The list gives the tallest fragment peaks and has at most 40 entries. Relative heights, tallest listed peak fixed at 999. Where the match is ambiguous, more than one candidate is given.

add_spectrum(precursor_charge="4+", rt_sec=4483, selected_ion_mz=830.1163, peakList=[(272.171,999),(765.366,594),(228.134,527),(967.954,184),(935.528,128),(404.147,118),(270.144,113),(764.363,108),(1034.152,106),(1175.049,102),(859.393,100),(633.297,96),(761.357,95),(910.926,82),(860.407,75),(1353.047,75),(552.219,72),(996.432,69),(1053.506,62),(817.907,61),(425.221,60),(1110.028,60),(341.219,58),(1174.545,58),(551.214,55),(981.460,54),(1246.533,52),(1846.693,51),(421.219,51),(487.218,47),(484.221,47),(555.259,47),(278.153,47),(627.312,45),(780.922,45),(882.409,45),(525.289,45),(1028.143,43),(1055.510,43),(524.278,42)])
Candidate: VQIPVSHPDPEPVSDNEDDSYDEEVHDPR as its M+1 isotope
Probability correct: 30%
Also possible: VQIPVSHPDPEPVSDN(deam)EDDSYDEEVHDPR (prob. 20%); none of these (prob. 50%)
Precursor neutral mass: 3316.436 Da (M+1 peak)
Assignments, taking the likeliest candidate:
228.134,b2
272.171,y2
341.219,b3
421.219,internal-PVSH
633.297,internal-PVSHPD
996.432,y8
1246.533,y10

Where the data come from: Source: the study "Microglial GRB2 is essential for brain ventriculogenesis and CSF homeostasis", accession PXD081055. Species sampled: Mus musculus. Conditions of this sample: material: whole brain; genotype: wild type (Grb2 fl/fl control). The proteins were cleaved with trypsin. Spectra were recorded on Q Exactive Plus using HCD fragmentation.